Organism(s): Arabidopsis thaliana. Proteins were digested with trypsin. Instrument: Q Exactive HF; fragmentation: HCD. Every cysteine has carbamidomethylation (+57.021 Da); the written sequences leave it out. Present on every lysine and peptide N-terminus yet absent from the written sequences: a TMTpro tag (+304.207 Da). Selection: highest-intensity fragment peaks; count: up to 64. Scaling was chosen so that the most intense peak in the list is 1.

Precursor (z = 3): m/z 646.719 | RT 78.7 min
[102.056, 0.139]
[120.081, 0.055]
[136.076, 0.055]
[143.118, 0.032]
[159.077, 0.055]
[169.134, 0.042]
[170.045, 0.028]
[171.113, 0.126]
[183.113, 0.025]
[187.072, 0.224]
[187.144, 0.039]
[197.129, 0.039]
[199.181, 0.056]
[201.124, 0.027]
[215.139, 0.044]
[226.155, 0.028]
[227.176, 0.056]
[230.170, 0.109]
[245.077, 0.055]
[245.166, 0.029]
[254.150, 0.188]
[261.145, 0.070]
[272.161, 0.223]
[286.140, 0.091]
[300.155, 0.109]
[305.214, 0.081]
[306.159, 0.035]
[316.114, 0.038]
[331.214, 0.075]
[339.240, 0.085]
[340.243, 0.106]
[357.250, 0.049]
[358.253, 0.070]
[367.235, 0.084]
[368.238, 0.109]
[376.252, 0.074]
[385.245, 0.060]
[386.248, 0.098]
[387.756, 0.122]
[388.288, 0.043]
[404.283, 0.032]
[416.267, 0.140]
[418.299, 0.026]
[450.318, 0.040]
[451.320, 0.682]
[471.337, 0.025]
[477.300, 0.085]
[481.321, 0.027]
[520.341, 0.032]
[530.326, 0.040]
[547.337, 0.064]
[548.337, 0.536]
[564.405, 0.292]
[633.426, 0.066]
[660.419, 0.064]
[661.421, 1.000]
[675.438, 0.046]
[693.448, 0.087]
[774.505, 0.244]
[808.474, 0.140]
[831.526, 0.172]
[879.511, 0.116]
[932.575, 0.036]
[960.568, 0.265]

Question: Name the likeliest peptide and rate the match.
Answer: ATAIIGEVADELK
Probability correct: 0.99
Could also be: none

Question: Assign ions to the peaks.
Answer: [(102.056, "Imm-E"), (143.118, "IG-CO internal"), (159.077, "GE-CO internal"), (171.113, "IG internal"), (187.072, "GE internal"), (199.181, "II-CO internal"), (227.176, "II internal"), (245.077, "DE internal"), (286.140, "GEV internal"), (300.155, "IGE internal"), (305.214, "cleaved tag"), (316.114, "ADE internal"), (376.252, "b1"), (451.320, "y1"), (477.300, "b2"), (520.341, "a3"), (530.326, "b3-H2O"), (548.337, "b3"), (564.405, "y2"), (633.426, "a4"), (661.421, "b4"), (675.438, "y3-H2O"), (693.448, "y3"), (774.505, "b5"), (808.474, "y4"), (831.526, "b6"), (879.511, "y5"), (932.575, "a7"), (960.568, "b7")]